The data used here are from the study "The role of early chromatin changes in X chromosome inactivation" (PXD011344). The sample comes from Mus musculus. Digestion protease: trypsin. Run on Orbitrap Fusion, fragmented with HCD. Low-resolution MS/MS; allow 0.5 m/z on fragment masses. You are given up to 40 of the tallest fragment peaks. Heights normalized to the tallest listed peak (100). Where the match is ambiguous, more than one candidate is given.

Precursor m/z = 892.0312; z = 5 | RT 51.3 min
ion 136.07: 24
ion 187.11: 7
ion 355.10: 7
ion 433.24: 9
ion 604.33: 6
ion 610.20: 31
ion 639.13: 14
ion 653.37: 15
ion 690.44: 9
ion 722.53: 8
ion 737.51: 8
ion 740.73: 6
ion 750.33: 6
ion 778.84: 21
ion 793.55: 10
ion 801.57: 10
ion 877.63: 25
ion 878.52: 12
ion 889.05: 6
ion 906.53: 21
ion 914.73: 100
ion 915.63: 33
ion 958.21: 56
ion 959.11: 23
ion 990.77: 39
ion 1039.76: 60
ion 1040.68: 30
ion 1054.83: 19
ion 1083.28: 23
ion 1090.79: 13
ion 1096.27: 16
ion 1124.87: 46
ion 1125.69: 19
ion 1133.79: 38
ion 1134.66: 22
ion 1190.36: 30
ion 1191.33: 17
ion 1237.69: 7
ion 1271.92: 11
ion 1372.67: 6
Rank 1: VSDTIHPNNYLIRTEPEQGTLYSPEQTSLHESEGSLGNSR (90%)
Modified residues: none | Molecular formula: C189H295N55O70 | Calculated monoisotopic mass: 4455.1215 Da | Explained intensity: 63% | Bond coverage: 17 of 39 | Observed mass: 4455.120 Da | Order not fixed by the main ion series: V1-S2, D3-H6, N8-E15, P16-E17, P24-E25, S28-E31, S32-E33, G34-L36, G37-R40
Explained peaks: y17(2+) at 914.73 | y19(2+) at 1039.76 | y18(2+) at 958.21 | b17(2+) at 990.77 | b20(2+) at 1133.79 | b21(2+) at 1190.36 | b15(2+) at 877.63 | imm. Y at 136.07 | b19(2+) at 1083.28 | y9 at 906.53 | b18(2+) at 1054.83 | y20(2+) at 1096.27 | b6 at 653.37 | b22(2+) at 1271.92 | y15(2+) at 801.57 | y7 at 690.44 | y4 at 433.24 | a7 at 722.53 | y14(2+) at 737.51 | b2 at 187.11 | b11-17 at 1237.69 | y13 at 1372.67 | b7 at 750.33